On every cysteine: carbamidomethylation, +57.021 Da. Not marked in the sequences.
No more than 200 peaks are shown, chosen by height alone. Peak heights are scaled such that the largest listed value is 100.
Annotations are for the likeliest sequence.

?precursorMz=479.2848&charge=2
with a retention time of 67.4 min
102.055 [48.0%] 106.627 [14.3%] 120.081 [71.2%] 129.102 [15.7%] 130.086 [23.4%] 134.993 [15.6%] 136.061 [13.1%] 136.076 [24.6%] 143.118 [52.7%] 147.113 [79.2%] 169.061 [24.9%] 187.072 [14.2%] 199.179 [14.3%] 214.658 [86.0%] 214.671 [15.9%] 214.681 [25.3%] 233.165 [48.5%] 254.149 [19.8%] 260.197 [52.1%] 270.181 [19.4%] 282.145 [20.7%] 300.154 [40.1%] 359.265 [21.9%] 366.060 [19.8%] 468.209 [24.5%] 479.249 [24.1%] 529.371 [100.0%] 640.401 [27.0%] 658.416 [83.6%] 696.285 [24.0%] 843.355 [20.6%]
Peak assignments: a1 = 102.055 | y1-18 = 129.102 | y1-17 = 130.086 | y1 = 147.113 | b2-18 = 169.061 | b2 = 187.072 | y2 = 260.197 | int(GLV) = 270.181 | b3-18 = 282.145 | b3 = 300.154 | y3 = 359.265 | b5-18 = 468.209 | y5 = 529.371 | y6-18 = 640.401 | y6 = 658.416
Suggested sequence: EGLEGLVLK
Confidence: 0.99
Lower-ranked matches: none
Modifications: none; Calculated mass: 956.5542 Da; Precursor mass error: +0.8 ppm; Protein: DNA ligase 3 (Lig3, P97386); Location: 657-665; Taxon: Mus musculus; Precursor neutral mass: 956.555 Da

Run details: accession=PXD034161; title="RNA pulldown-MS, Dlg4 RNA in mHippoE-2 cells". Species of origin: Mus musculus. Recorded for this sample: strain: mHippoE-2; material: hippocampal cell line lysate; extract: RNA pulldown, streptavidin-agarose, biotin elution. Peptides were produced with trypsin as the protease. Recorded on Q Exactive HF.